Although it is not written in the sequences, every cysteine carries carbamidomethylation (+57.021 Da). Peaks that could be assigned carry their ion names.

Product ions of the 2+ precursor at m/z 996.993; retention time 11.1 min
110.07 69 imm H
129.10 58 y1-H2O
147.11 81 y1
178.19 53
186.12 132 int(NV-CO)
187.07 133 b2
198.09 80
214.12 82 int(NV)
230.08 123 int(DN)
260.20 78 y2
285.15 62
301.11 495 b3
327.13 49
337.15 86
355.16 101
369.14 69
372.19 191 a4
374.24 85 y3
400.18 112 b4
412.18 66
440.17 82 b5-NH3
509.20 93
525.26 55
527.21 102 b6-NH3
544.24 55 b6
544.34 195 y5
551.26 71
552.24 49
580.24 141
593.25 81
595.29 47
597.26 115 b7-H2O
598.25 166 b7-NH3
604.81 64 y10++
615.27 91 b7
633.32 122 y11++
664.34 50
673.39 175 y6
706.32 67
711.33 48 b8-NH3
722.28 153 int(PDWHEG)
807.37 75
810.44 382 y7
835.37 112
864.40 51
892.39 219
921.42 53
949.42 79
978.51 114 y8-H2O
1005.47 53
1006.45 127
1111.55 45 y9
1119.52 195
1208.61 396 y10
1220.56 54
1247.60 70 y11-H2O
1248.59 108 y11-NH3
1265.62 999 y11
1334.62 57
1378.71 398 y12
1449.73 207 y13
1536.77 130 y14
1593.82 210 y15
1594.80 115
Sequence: ADNVGSALGPDWHEGLNLK (prob. 99%)
Mods: none
Formula: C87H133N25O29
Share of listed intensity explained: 72%
Backbone bonds with an ion: 15 of 18
Precursor neutral mass: 1991.971 Da
Order taken from the database: A1-D2, D11-W12, G15-L16

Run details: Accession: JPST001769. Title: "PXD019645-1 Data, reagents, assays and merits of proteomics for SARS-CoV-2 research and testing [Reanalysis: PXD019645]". Cell line proteomes, likely fractionated for deep coverage and in part stable isotope labelled; LC-MS/MS on Orbitrap Fusion Lumos; reprocessed with MaxQuant. The sample was digested using trypsin. Tandem mass spectra were obtained on Orbitrap Fusion Lumos.